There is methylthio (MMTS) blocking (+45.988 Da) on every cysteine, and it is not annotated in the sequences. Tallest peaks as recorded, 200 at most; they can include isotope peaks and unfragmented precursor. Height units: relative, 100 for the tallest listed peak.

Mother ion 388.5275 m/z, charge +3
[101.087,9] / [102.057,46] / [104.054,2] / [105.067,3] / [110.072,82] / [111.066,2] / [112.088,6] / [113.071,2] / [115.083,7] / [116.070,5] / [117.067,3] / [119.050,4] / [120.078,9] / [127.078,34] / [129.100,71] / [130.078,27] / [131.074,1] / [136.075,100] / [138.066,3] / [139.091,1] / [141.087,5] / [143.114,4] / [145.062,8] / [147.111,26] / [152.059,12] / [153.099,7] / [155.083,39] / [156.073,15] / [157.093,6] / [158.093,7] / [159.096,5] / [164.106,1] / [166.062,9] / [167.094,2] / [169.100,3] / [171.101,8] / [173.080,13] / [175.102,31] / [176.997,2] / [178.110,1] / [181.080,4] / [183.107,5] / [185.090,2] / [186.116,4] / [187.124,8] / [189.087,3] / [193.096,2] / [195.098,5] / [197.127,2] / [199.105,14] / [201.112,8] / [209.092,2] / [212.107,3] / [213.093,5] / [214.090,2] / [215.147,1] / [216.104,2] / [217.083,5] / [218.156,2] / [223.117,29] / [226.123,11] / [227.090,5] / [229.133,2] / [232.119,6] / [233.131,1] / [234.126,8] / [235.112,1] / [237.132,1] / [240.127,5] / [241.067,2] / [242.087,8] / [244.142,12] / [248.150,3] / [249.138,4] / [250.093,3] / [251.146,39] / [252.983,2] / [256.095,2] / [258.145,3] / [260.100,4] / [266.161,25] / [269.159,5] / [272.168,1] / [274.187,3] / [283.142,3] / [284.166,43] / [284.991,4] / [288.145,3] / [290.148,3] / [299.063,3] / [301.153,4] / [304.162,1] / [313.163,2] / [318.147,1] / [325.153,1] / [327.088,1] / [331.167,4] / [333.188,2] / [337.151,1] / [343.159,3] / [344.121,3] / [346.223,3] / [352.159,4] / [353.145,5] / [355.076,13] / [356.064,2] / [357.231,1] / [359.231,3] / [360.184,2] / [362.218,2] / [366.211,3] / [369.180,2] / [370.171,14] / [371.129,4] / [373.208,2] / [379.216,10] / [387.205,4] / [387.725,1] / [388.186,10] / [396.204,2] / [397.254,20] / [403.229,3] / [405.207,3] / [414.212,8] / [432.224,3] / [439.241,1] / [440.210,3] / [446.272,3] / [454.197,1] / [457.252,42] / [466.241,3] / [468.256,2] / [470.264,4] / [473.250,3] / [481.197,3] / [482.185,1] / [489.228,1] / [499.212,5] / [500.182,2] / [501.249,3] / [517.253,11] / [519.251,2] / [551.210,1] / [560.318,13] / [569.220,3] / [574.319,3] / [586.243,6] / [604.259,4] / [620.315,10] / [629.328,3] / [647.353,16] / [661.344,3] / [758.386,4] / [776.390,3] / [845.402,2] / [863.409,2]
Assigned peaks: 147.111 is y1 +K | 284.166 is y2 +H | 397.254 is y3 +L | 560.318 is y4 +Y | 647.353 is y5 +S | 776.390 is y6 +E | 863.409 is y7 +S | 432.224 is y7²⁺ | 301.153 is b3 +KDG | 604.259 is b6 +SES | 266.161 is y2-H2O | 629.328 is y5-H2O | 758.386 is y6-H2O | 845.402 is y7-H2O | 283.142 is b3-H2O | 370.171 is b4-H2O | 499.212 is b5-H2O | 586.243 is b6-H2O | 414.212 is internal-YLH | 110.072 is immonium H | 136.075 is immonium Y
Proposed sequence: KDGSESYLHK (99%)
PTMs: none
Formula: C50H78N14O18
Monoisotopic mass: 1162.5619 Da
Error: -1.0 ppm
Backbone bonds with an ion: 7 of 9
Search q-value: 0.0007
Neutral mass: 1162.561 Da

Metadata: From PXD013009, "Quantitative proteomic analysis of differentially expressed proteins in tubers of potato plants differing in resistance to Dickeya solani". Taxonomy: Solanum tuberosum. Experimental condition: material: tuber tissue. Proteins were proteolysed with trypsin. The instrument in this experiment was Q Exactive.